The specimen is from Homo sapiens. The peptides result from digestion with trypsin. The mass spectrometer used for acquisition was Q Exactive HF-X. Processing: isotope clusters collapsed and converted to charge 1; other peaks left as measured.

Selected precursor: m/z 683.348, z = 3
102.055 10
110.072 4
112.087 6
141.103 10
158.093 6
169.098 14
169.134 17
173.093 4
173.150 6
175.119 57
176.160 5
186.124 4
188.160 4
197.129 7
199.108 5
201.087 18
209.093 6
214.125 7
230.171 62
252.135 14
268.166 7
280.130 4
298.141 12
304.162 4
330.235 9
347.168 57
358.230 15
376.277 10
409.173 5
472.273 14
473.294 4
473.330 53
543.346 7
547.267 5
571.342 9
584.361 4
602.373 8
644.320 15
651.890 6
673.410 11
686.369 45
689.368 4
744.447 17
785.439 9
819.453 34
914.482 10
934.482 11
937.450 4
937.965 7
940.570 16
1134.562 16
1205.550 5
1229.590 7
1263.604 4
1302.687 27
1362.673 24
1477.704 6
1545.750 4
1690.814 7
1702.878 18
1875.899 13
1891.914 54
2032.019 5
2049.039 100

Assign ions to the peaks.
E immonium at 102.055 | R-NH3 immonium at 112.087 | y1-NH3 at 158.093 | y1 at 175.119 | intact tag at 230.171 | a1 at 330.235 | y3 at 347.168 | b1 at 358.230 | b2 at 472.273 | a3 at 543.346 | b3 at 571.342 | b4 at 686.369 | b5 at 785.439 | y5 at 819.453 | b6 at 914.482 | y6 at 934.482 | y8 at 1134.562 | b9 at 1229.590 | y9 at 1263.604 | y10 at 1362.673 | y11 at 1477.704 | y13 at 1690.814

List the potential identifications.
(tmt)-QNVDVEAEDK(tmt)DGDR (firm, 99%)

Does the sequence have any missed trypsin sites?
Missed after K10; count 1.